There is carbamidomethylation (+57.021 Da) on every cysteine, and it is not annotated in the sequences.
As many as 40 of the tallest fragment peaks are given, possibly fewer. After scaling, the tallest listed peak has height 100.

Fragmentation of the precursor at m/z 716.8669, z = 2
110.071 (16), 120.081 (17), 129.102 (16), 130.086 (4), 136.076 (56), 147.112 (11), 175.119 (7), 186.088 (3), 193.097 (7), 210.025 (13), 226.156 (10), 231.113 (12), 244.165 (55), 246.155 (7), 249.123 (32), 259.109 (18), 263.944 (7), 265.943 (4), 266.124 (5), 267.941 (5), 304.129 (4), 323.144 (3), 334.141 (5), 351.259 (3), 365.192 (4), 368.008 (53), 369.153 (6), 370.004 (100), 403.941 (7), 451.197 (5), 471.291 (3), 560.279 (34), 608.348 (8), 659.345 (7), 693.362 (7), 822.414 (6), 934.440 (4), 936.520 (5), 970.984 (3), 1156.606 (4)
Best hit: EFGYTNIHQVPK - 0.99
Error: +3.2 ppm | Intensity explained: 46% | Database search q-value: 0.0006 | Observed mass: 1431.719 Da
Marked peaks: 110.07 is H immonium, 120.08 is F immonium, 129.10 is y1-H2O+, 130.09 is y1-NH3+, 136.08 is Y immonium, 147.11 is y1+, 226.16 is y2-H2O+, 244.17 is y2+, 249.12 is a2+, 259.11 is b2-H2O+, 266.12 is internal HQ, 334.14 is b3+, 365.19 is internal NIH, 471.29 is y4+, 608.35 is y5+, 936.52 is y8+, 1156.61 is y10+

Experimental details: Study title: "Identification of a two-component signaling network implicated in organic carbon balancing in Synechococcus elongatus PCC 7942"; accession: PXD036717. In terms of species, the sample is from Synechococcus elongatus PCC 7942 = FACHB-805. The proteins had been digested by trypsin. Data were collected on Q Exactive. Fragment peaks have been charge-reduced to 1+ wherever their charge could be determined.